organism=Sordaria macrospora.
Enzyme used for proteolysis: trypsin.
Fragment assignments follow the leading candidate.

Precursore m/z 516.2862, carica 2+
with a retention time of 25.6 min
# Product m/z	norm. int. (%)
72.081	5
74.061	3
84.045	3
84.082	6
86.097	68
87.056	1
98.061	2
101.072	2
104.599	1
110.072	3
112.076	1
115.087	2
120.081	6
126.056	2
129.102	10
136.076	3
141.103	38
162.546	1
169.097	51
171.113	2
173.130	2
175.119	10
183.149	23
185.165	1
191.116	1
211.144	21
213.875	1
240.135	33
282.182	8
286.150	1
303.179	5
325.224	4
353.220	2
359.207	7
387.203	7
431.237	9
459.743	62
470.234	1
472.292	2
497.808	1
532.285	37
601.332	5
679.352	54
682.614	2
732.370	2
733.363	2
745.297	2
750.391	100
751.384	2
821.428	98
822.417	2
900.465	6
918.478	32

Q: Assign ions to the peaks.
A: 175.119 is y1, 303.179 is y2, 431.237 is y3, 532.285 is y4, 679.352 is y5, 750.391 is y6, 821.428 is y7, 918.478 is y8, 459.743 is y8^2, 211.144 is b2, 282.182 is b3, 353.220 is b4, 601.332 is b6, 286.150 is y2-NH3, 733.363 is y6-NH3, 900.465 is y8-H2O, 183.149 is a2, 325.224 is a4, 141.103 is int(PA-CO), 169.097 is int(PA), 240.135 is int(PAA), 387.203 is int(PAAF), 74.061 is immonium T, 84.045 is immonium Q-NH3, 86.097 is immonium L/I, 101.072 is immonium Q, 120.081 is immonium F

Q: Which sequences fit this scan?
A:
1) IPAAFTQQR (0.99)

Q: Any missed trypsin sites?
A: Missed cleavages: none.

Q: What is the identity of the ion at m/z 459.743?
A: The ion observed at m/z 459.743 is y8^2. It represents the last 8 residues (PAAFTQQR), charge 2+.

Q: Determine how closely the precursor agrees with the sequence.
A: The m/z should be 516.2853 in theory, so the error is +1.8 ppm.

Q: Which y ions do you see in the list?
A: y1, y2, y3, y4, y5, y6, y7 and y8.